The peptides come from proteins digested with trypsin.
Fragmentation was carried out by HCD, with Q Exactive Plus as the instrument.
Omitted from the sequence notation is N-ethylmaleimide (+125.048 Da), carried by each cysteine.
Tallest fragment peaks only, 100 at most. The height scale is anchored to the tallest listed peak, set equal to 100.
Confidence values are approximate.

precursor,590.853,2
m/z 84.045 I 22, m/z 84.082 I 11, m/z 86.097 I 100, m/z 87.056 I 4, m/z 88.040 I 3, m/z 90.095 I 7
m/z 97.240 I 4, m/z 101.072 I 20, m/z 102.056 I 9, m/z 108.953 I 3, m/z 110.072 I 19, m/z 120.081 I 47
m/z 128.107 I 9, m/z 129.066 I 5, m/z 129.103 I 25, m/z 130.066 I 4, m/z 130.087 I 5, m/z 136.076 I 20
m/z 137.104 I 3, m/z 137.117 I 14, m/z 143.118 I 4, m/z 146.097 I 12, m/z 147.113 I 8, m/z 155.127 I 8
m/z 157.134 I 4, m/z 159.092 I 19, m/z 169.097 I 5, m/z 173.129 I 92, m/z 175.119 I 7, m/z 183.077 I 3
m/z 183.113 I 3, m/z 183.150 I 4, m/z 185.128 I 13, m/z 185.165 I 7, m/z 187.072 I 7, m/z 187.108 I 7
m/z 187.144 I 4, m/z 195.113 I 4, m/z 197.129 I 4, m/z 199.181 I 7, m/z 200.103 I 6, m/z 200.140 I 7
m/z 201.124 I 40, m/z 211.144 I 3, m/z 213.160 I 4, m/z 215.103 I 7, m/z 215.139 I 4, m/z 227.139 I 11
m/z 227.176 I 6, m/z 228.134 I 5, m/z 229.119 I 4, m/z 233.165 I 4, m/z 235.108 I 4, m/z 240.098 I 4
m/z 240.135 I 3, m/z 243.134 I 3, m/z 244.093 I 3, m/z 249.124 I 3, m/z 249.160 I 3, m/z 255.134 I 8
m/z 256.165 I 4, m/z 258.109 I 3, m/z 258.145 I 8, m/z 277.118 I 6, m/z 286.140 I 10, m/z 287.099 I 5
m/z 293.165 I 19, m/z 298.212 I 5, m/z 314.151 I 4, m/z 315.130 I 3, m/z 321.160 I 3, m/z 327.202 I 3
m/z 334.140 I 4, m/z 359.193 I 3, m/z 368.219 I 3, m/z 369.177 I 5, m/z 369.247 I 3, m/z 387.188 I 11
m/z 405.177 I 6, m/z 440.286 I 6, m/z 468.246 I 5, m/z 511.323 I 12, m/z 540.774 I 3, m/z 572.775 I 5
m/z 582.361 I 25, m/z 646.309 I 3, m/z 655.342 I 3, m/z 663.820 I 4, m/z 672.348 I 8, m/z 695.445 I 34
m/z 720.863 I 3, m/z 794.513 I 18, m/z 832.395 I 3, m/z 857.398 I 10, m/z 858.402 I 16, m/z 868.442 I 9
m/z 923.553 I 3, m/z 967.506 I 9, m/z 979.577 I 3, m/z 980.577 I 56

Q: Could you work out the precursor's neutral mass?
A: M = (m/z − 1.00728) × 2 = 1179.691 Da.

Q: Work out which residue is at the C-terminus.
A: That is arginine (R).

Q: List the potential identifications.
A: TVGEVLAAALAR(+10) - high, 99%

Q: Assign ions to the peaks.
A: {"imm(E-H2O)": 84.045, "imm(L/I)": 86.097, "imm(E)": 102.056, "a2+": 173.129, "b2-H2O+": 183.113, "y1+": 185.128, "internal VL-CO": 185.165, "internal GE": 187.072, "b2+": 201.124, "internal VL": 213.160, "internal EV": 229.119, "b3-H2O+": 240.135, "y2+": 256.165, "b3+": 258.145, "internal VGE": 286.140, "internal LAAA": 327.202, "a4+": 359.193, "b4-H2O+": 369.177, "y3+": 369.247, "b4+": 387.188, "y4+": 440.286, "b5-H2O+": 468.246, "y5+": 511.323, "y6+": 582.361, "y7+": 695.445, "y8+": 794.513, "y9+": 923.553, "y10+": 980.577}

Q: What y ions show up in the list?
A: y1, y2, y3, y4, y5, y6, y7, y8, y9 and y10.

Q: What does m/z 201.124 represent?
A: The peak at m/z 201.124 comes from b2+, that is, the first 2 residues (TV), charge 1+.

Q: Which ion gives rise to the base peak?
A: For m/z 86.097, the assignment is imm(L/I): the immonium ion of leucine or isoleucine.

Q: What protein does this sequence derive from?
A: FI21110p1 (Dmel\CG15747, Q9VYE3), residues 366 to 377 (shared; other genes: 1).